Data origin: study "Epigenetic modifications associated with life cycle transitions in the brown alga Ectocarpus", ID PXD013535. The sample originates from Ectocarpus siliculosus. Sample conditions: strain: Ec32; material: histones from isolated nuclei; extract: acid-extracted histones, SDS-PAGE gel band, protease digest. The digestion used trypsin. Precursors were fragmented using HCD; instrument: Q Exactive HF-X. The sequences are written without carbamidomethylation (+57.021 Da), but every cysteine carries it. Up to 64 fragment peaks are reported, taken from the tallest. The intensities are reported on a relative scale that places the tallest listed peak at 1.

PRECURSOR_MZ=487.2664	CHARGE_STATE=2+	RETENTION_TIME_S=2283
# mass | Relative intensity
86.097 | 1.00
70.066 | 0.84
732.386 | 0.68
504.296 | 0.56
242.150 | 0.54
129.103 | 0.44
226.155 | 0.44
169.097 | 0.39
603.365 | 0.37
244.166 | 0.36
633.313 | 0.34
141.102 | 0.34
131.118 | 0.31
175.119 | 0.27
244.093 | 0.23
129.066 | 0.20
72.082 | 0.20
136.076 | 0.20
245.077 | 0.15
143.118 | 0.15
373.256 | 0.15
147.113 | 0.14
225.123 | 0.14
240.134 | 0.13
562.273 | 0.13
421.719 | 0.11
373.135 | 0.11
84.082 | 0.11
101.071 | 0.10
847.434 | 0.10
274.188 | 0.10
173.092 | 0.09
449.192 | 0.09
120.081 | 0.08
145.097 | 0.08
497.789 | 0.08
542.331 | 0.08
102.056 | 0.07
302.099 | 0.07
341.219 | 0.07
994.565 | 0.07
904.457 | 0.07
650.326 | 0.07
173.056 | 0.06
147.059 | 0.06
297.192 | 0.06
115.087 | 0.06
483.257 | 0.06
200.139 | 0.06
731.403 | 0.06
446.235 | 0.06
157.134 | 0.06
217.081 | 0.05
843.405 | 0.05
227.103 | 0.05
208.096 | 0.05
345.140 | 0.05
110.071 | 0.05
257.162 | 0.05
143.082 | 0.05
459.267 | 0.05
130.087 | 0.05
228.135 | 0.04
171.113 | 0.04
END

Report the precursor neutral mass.
Computed: 972.518 Da. Method: (m/z − 1.00728) × 2.

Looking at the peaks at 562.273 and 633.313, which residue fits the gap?
The gap comes to 71.040. The residue that fits is alanine (A), residue mass 71.037.

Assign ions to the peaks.
imm(V) (72.082) | imm(L/I) (86.097) | imm(Q) (101.071) | y1+ (175.119) | b2-NH3+ (225.123) | b2+ (242.150) | b3+ (341.219) | y3+ (449.192) | y4+ (562.273) | y5+ (633.313) | y6+ (732.386)

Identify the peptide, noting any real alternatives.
{"LQVAINCR": "very strong"}
Likely co-fragmented peptide: AGDEVMVVR [z=2] - b2+ (129.066) | b3+ (244.093) | y2+ (274.188) | b4+ (373.135) | y3+ (373.256) | y4+ (504.296) | y5+ (603.365) | y7+ (847.434) | y8+ (904.457)